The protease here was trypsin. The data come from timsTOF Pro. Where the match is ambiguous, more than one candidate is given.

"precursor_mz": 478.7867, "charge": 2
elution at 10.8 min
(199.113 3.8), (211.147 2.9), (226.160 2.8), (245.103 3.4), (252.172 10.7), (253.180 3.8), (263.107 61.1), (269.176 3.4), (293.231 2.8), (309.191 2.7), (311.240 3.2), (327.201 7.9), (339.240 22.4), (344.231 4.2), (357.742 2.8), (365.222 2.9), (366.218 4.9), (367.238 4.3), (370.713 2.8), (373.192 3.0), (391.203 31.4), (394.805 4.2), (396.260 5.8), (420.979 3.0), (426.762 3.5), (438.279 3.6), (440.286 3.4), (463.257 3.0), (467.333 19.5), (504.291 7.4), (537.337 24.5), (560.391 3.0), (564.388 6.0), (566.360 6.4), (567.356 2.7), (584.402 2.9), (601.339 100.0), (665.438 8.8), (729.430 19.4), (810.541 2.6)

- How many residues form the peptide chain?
  Length: 8 residues.

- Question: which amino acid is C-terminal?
  Residue: methionine (M).

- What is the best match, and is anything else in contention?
  NLKPIKPM[Oxidation] (98%)

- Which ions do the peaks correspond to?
  y2 = 263.11, y3-64 = 327.20, LKP internal = 339.24, y6(2+) = 365.22, y3-18 = 373.19, y3 = 391.20, b7(2+) = 396.26, y4-64 = 440.29, KPIK internal = 467.33, y4 = 504.29, y5-64 = 537.34, b5 = 566.36, y5 = 601.34, y6-64 = 665.44, y6 = 729.43

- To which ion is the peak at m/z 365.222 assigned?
  The peak at m/z 365.222 comes from y6(2+), that is, the last 6 residues (KPIKPM), charge 2+.